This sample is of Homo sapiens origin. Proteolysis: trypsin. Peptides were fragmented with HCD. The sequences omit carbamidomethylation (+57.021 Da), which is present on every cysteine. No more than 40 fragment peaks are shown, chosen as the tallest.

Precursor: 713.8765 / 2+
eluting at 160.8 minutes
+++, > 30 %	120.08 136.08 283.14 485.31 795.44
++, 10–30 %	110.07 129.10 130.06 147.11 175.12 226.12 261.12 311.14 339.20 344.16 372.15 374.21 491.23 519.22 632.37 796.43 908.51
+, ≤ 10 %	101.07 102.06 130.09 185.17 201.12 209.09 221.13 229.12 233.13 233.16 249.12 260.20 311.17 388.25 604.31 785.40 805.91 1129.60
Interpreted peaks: immonium Y 136.08 | immonium F 120.08 | y4+ 485.31 | internal YF-CO 283.14 | y6+ 795.44 | a4+ 491.23 | y1-H2O+ 129.10 | b4+ 519.22 | internal PQ 226.12 | b3+ 372.15 | a3+ 344.16 | y1+ 147.11 | internal PQI 339.20 | y7+ 908.51 | y5+ 632.37 | internal PY 261.12 | internal YF 311.14 | y2+ 260.20 | immonium Q 101.07 | internal PY-CO 233.13 | y1-NH3+ 130.09 | y3+ 388.25 | b2+ 209.09
Ranking:
#1 [Gln->pyro-Glu]-QPYFIYFPQIK (0.99)
Modified residues: cyclisation to pyroglutamate on the N-terminus; Calculated monoisotopic mass: 1425.7333 Da; Share of listed intensity explained: 82%; Source protein: Abasic site processing protein HMCES (HMCES, Q96FZ2); Protein positions: 138-148; Measured neutral mass: 1425.738 Da; Residues the ladder does not order: Q1-P2